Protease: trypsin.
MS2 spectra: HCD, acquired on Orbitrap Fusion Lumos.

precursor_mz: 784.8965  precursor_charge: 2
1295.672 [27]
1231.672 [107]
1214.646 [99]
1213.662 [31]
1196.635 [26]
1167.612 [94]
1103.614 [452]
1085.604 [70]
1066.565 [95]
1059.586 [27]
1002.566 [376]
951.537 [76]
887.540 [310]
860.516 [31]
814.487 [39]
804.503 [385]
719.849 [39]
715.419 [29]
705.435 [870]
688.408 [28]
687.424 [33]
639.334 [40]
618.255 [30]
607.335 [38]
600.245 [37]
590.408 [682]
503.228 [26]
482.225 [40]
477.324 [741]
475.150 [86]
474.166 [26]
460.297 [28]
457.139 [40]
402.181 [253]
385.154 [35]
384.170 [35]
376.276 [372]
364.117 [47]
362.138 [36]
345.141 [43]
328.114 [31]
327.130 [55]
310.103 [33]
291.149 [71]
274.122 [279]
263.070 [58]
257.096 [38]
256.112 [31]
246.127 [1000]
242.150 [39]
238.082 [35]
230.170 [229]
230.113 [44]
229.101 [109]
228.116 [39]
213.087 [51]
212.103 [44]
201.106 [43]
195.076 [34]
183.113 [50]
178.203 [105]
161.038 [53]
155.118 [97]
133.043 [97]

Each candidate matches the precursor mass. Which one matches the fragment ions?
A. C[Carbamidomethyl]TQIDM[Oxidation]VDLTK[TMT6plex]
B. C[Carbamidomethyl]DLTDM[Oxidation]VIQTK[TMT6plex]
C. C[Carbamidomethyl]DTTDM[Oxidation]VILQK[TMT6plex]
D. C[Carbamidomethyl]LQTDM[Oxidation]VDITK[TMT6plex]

D fits best. Per candidate, the matched b and y ions number 9 for A, 2 for B, 1 for C and 13 for D.

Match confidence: 99%
Peaks accounted for: y1 at 376.276, y2 at 477.324, y3 at 590.408, y4 at 705.435, y5 at 804.503, y6 at 951.537, y7 at 1066.565, y8 at 1167.612, y9 at 1295.672, b2 at 274.122, b3 at 402.181, b4 at 503.228, b5 at 618.255, y2-NH3 at 460.297, y4-H2O at 687.424, y4-NH3 at 688.408, y6-CH4SO at 887.540, y7-CH4SO at 1002.566, y8-CH4SO at 1103.614, y9-CH4SO at 1231.672, y9-H2O++ at 639.334, b2-H2O at 256.112, b3-H2O at 384.170, b3-NH3 at 385.154, b5-H2O at 600.245, a1 at 133.043, a2 at 246.127, QT-H2O internal at 212.103, QT internal at 230.113, LQ internal at 242.150, DM[Oxidation] internal at 263.070, QTD-H2O internal at 327.130, QTD internal at 345.141, DM[Oxidation]V internal at 362.138, TDM[Oxidation] internal at 364.117, intact tag at 230.170